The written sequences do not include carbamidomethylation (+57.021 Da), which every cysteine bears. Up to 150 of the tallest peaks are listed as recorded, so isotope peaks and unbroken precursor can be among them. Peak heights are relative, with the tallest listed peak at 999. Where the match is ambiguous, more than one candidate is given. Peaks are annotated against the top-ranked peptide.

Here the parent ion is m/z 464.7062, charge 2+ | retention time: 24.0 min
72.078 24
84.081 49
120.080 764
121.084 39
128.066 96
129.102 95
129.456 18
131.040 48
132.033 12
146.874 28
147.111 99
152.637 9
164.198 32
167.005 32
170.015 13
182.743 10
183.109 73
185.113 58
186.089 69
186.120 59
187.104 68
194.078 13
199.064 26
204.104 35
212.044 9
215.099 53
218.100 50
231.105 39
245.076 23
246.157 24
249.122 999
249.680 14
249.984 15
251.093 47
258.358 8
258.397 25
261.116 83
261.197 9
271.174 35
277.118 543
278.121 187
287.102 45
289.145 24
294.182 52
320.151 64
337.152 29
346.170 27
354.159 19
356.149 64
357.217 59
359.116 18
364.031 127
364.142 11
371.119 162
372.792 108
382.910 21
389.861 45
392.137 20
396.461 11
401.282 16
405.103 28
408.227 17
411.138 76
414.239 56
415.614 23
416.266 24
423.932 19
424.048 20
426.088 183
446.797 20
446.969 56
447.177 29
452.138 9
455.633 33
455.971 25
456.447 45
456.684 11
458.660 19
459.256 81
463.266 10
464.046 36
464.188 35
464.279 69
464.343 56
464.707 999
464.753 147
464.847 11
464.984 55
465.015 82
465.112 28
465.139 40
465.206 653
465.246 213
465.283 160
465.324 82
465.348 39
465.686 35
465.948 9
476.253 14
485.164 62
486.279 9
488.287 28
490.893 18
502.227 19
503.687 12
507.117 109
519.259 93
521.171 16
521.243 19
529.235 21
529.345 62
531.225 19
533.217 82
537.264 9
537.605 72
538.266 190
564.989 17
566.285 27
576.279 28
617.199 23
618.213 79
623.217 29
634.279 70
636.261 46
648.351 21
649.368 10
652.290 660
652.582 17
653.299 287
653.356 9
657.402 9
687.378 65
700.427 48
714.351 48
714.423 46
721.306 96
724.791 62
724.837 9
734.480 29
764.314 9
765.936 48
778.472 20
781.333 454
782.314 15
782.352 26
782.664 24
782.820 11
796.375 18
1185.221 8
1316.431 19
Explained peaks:
ion	m/z
y1 +K	147.111
y2 +F	294.182
y3 +N	408.227
y4 +E	537.264
y5 +D	652.290
y6 +E	781.333
b2 +FE	277.118
b3 +D	392.137
y1-H2O	129.102
y4-H2O	519.259
y5-H2O	634.279
y6-NH3	764.314
b5-NH3	618.213
a2	249.122
parent^2	464.707
internal ED	245.076
internal DEN	359.116
Imm-K-NH3	84.081
Imm-F	120.080
Imm-F+i	121.084
b2+i	278.121
y5+i	653.299
Peptide call: FEDENFK
ID confidence: very high, 98%
Modified residues: none
Chemical formula: C42H57N9O15
Matched intensity: 48%
Cleavages seen: 6 of 6
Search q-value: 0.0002
Measured neutral mass: 927.398 Da

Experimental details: The sample was prepared from Morus alba. Sample conditions: material: suspension culture cells; extract: total protein, phenol extraction, tryptic digest; time: 72 h. The peptides result from digestion with trypsin. Mass spectrometer: 6550 iFunnel Q-TOF LC/MS. Fragmentation method: CID.